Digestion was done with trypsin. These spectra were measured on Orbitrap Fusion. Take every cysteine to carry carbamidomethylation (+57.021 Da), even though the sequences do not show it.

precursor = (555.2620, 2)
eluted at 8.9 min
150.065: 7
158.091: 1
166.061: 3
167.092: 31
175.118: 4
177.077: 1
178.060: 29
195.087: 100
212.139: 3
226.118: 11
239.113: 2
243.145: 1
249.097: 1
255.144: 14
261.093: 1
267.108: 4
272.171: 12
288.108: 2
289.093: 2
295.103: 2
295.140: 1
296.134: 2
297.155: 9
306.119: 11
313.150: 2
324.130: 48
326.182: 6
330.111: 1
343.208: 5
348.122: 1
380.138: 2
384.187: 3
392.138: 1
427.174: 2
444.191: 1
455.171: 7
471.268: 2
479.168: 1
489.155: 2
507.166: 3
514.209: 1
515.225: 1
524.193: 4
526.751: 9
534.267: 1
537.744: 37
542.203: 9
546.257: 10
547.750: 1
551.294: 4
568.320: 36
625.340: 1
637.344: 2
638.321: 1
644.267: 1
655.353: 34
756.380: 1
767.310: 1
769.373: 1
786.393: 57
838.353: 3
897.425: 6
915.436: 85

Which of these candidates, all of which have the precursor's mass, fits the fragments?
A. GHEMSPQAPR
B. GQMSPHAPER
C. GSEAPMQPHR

Best fit: A

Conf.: 99%
Identified fragments: 158.09 (y1-NH3), 167.09 (a2), 175.12 (y1), 177.08 (b2-H2O), 195.09 (b2), 226.12 (internal PQ), 239.11 (internal HE-CO), 249.10 (internal HE-H2O), 255.14 (y2-NH3), 267.11 (internal HE), 272.17 (y2), 295.14 (internal SPQ-H2O), 296.13 (a3), 297.16 (internal PQA), 306.12 (b3-H2O), 313.15 (internal SPQ), 324.13 (b3), 326.18 (y3-NH3), 330.11 (internal EMS-H2O), 343.21 (y3), 348.12 (internal EMS), 384.19 (internal SPQA), 427.17 (a4), 444.19 (internal MSPQ), 455.17 (b4), 471.27 (y4), 514.21 (a5), 524.19 (b5-H2O), 526.75 (y9++), 542.20 (b5), 546.26 (precursor-H2O++), 551.29 (y5-NH3), 568.32 (y5), 637.34 (y6-H2O), 638.32 (y6-NH3), 655.35 (y6), 767.31 (b7), 769.37 (y7-NH3), 786.39 (y7), 838.35 (b8), 897.43 (y8-H2O), 915.44 (y8)